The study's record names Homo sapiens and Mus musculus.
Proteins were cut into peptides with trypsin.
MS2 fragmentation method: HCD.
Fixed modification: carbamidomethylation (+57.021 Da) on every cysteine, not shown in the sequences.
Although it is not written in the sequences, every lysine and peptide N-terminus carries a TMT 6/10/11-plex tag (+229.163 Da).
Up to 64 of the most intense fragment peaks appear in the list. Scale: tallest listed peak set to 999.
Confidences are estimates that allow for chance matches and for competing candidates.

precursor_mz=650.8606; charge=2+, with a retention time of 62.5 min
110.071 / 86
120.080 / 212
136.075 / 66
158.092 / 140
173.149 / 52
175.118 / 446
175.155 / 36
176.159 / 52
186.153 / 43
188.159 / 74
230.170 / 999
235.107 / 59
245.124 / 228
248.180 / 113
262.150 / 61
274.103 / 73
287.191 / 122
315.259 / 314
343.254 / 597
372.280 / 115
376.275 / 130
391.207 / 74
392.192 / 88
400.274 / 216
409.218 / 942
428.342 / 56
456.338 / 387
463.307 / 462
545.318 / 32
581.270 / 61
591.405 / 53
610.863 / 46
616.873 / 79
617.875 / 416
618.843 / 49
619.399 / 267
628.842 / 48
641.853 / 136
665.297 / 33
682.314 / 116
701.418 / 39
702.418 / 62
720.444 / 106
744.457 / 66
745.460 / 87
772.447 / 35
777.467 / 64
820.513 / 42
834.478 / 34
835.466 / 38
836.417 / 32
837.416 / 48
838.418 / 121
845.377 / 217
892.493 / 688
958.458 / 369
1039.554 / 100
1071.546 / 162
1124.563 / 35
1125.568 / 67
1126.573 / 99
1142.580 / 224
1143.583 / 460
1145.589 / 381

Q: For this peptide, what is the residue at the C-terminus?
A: Arginine (R).

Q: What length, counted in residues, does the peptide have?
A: 9 amino acid residues.

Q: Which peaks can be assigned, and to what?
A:
120.08 → imm. F
136.08 → imm. Y
158.09 → y1-NH3
175.12 → y1
230.17 → tag ion
235.11 → FS internal
245.12 → y2-NH3
262.15 → y2
274.10 → TGD internal
315.26 → a1
343.25 → b1
391.21 → y3-H2O
392.19 → y3-NH3
409.22 → y3
428.34 → a2
456.34 → b2
581.27 → y5
591.41 → a3
619.40 → b3
641.85 → p-H2O^2
682.31 → y6
720.44 → b4
777.47 → b5
845.38 → y7
892.49 → b6
958.46 → y8
1039.55 → b7

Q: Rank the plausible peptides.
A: LLYTGDFSR
P(correct): 0.99
Not ruled out: none found

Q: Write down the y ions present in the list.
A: y1, y2, y3, y5, y6, y7 and y8.